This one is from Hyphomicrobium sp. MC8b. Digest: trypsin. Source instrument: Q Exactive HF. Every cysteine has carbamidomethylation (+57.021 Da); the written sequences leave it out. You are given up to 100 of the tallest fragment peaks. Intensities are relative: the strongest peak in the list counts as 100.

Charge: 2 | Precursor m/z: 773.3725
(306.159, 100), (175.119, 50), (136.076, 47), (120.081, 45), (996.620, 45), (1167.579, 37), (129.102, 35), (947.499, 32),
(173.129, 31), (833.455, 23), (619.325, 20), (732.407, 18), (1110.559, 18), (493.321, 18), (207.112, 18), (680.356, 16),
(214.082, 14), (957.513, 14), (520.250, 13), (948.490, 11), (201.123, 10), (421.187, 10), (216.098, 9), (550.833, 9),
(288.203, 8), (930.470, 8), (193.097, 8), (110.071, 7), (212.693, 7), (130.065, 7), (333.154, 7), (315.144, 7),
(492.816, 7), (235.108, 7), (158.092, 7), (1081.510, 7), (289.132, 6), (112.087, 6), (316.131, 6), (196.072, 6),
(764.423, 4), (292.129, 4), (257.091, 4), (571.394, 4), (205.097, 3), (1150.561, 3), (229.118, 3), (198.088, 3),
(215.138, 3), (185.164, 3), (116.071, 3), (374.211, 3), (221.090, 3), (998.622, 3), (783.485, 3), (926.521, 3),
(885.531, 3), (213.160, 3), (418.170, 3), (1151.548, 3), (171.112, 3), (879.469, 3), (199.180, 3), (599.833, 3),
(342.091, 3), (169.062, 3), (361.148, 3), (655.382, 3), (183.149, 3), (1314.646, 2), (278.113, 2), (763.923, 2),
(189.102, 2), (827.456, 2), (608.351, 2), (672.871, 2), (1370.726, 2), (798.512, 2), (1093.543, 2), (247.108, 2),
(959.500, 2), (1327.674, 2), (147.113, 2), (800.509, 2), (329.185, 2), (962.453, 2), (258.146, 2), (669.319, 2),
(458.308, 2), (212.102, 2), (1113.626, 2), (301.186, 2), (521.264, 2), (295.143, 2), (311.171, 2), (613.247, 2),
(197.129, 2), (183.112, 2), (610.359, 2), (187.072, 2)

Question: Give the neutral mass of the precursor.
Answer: 1544.730 Da. Working: subtract the proton mass 1.00728 from the m/z, then multiply by 2.

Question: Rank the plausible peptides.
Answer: GSSFGYNTLVVDMR [0.99]

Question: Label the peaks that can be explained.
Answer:
112.087 → immonium R-NH3
120.081 → immonium F
136.076 → immonium Y
158.092 → y1-NH3
175.119 → y1
185.164 → int LV-CO
193.097 → int GY-CO
197.129 → int TL-H2O
198.088 → int NT-H2O
205.097 → int FG
207.112 → int SF-CO
213.160 → int LV
214.082 → b3-H2O
215.138 → int TL
216.098 → int NT
221.090 → int GY
235.108 → int SF
278.113 → int YN
289.132 → y2-NH3
292.129 → int SFG
306.159 → y2
311.171 → int NTL-H2O
329.185 → int NTL
361.148 → b4-H2O
418.170 → b5-H2O
421.187 → y3
520.250 → y4
619.325 → y5
732.407 → y6
833.455 → y7
930.470 → y8-NH3
947.499 → y8
1093.543 → y9-NH3
1110.559 → y9
1150.561 → y10-NH3
1167.579 → y10
1314.646 → y11

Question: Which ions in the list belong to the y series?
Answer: y1, y2, y3, y4, y5, y6, y7, y8, y9, y10 and y11.

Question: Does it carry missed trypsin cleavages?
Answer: None were missed.

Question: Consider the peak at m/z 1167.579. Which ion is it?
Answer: The identity of the m/z 1167.579 peak is y10: the last 10 residues (GYNTLVVDMR), charge 1+.